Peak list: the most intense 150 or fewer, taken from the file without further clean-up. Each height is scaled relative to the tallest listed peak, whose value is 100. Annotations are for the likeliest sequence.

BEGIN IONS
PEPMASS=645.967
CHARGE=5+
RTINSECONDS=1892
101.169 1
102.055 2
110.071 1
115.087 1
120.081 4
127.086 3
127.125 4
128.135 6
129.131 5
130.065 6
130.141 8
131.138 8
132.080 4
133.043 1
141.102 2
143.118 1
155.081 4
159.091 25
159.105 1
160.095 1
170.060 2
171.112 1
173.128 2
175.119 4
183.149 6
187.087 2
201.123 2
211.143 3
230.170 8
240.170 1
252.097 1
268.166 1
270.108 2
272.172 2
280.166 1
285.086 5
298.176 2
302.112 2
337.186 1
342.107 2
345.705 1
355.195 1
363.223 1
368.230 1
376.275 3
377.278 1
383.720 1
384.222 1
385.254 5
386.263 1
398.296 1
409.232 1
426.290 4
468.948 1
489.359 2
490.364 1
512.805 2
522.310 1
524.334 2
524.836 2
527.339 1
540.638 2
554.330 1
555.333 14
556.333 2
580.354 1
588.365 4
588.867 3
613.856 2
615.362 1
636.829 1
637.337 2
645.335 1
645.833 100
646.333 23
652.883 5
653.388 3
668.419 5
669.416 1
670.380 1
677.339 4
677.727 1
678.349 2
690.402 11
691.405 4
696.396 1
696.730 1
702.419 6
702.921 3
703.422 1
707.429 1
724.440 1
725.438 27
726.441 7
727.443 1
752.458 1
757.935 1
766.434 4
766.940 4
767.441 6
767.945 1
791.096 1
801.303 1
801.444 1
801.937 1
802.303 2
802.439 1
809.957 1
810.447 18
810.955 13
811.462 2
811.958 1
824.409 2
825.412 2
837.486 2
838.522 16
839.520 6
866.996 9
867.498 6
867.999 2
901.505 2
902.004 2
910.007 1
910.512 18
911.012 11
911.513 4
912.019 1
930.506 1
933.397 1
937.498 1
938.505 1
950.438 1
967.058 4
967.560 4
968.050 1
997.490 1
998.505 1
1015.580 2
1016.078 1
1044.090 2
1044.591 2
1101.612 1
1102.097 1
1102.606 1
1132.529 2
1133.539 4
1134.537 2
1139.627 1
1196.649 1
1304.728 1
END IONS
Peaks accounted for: y1 (175.119), y3 (385.254), y4 (522.310), y6 (690.402), y6++ (345.705), y7++ (524.334), y8++ (588.365), y9++ (652.883), y10++ (702.419), y12+++ (540.638), y13++ (866.996), y14++ (910.512), y15++ (967.058), y16++ (1015.580), y17++ (1044.090), y17+++ (696.396), y18++ (1101.612), b2 (426.290), b3 (555.333), b4 (668.419), b5 (725.438), b6 (838.522), b8 (1139.627), b9 (1196.649), y3-NH3 (368.230), y11-H2O++ (757.935), y12-H2O++ (801.444), y12-NH3++ (801.937), y14-H2O++ (901.505), y14-NH3++ (902.004), b5-H2O (707.429), a2 (398.296), a3 (527.339), int. GP-CO (127.086), int. LG-CO (143.118), int. GP (155.081), int. LG (171.112), int. LS-CO (173.128), int. PL-CO (183.149), int. LS (201.123), int. PL (211.143), int. GPL (268.166), int. DGP (270.108), int. PLS-H2O (280.166), int. PLS (298.176), int. WD (302.112), int. GPLS (355.195), int. EQK[TMT6plex] (615.362), immonium E (102.055), immonium H (110.071), immonium W (159.091), whole tag (230.170), reporter ion (127.125), reporter ion (128.135), reporter ion (129.131), reporter ion (130.141), reporter ion (131.138), immonium W isotope (160.095), y7++ isotope (524.836), b3 isotope (556.333), y8++ isotope (588.867), y9++ isotope (653.388), y6 isotope (691.405), y17+++ isotope (696.730), y10++ isotope (702.921), y10++ 2nd isotope (703.422), b5 isotope (726.441), b5 2nd isotope (727.443), y12-NH3++ isotope (802.439), b6 isotope (839.520), y13++ isotope (867.498), y13++ 2nd isotope (867.999), y14++ isotope (911.012), y14++ 2nd isotope (911.513), y14++ 3rd isotope (912.019), y15++ isotope (967.560), y16++ isotope (1016.078), y17++ isotope (1044.591)
Candidate: [TMT6plex]-PVELGLWDGPLSLSEVEQK[TMT6plex]PAHPLR
ID confidence: very strong
Formula: C142[13C]8H239N35[15N]2O41; Theoretical neutral mass: 3224.7963 Da; Backbone bonds with an ion: 20 of 24; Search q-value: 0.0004; Protein: Phosphatidylethanolamine-binding protein 1 (PEBP1, A0A8V0ZTA5); Protein positions: 2-26; Species: Gallus gallus; Stretches of unproven order: P1-V2, S14-E15, P20-A21, P23-L24
Probably co-isolated: [TMT6plex]-QGFDFLC[Carbamidomethyl]APLFHPR (3+, m/z 645.34): y2 (272.172), y3 (409.232), b4 (677.339), y6 (766.434), b5 (824.409), b6 (937.498)

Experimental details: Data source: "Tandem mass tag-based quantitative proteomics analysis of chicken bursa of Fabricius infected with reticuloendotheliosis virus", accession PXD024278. The material is from Gallus gallus. Conditions of this sample: strain: specific-pathogen-free chicken; material: bursa of Fabricius; fraction: 5. Enzyme: trypsin. Instrument: Q Exactive Plus; fragmentation: HCD.